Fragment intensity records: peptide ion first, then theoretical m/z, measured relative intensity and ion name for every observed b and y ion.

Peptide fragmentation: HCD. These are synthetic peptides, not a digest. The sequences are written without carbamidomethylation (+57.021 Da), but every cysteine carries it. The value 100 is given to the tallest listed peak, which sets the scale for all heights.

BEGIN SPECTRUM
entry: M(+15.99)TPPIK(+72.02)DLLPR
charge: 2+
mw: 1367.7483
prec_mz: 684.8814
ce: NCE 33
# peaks
175.119[8%] = y(1)
249.090[11%] = b(2)
272.172[10%] = y(2)
385.256[2%] = y(3)
463.787[1%] = y(7)++
498.340[10%] = y(4)
512.313[20%] = y(8)++
556.280[1%] = b(5)
560.840[100%] = y(9)++
613.367[7%] = y(5)
813.483[11%] = y(6)
926.567[7%] = y(7)
1023.620[39%] = y(8)
1120.672[56%] = y(9)
1221.720[1%] = y(10)
END SPECTRUM

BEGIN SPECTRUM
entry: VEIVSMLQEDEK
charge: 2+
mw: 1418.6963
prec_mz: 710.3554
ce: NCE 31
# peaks
147.113[12%] = y(1)
229.118[100%] = b(2)
276.155[11%] = y(2)
342.202[38%] = b(3)
391.182[10%] = y(3)
441.271[1%] = b(4)
520.225[10%] = y(4)
528.303[1%] = b(5)
596.300[2%] = y(10)++
648.284[12%] = y(5)
761.368[17%] = y(6)
892.408[13%] = y(7)
900.486[1%] = b(8)
979.440[47%] = y(8)
1029.529[1%] = b(9)
1078.509[26%] = y(9)
1144.555[4%] = b(10)
1191.593[18%] = y(10)
1320.635[3%] = y(11)
END SPECTRUM

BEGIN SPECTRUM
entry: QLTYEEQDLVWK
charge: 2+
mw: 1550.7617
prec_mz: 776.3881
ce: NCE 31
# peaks
147.113[59%] = y(1)
242.150[48%] = b(2)
333.192[100%] = y(2)
343.198[10%] = b(3)
432.261[28%] = y(3)
506.261[2%] = b(4)
545.345[22%] = y(4)
605.293[4%] = y(9)++
635.304[12%] = b(5)
660.372[20%] = y(5)
788.430[6%] = y(6)
917.473[37%] = y(7)
1046.515[32%] = y(8)
1120.516[1%] = b(9)
1209.579[23%] = y(9)
1310.626[33%] = y(10)
1423.710[1%] = y(11)
END SPECTRUM

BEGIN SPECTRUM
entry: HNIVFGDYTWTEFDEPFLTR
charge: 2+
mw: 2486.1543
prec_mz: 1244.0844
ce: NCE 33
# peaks
175.119[26%] = y(1)
252.109[100%] = b(2)
276.167[3%] = y(2)
365.193[61%] = b(3)
389.251[4%] = y(3)
464.262[25%] = b(4)
611.330[7%] = b(5)
633.372[37%] = y(5)
762.414[39%] = y(6)
783.378[6%] = b(7)
877.441[4%] = y(7)
946.442[3%] = b(8)
1024.510[11%] = y(8)
1153.552[5%] = y(9)
1254.600[8%] = y(10)
1440.679[12%] = y(11)
1541.727[4%] = y(12)
1704.790[5%] = y(13)
1876.839[3%] = y(15)
END SPECTRUM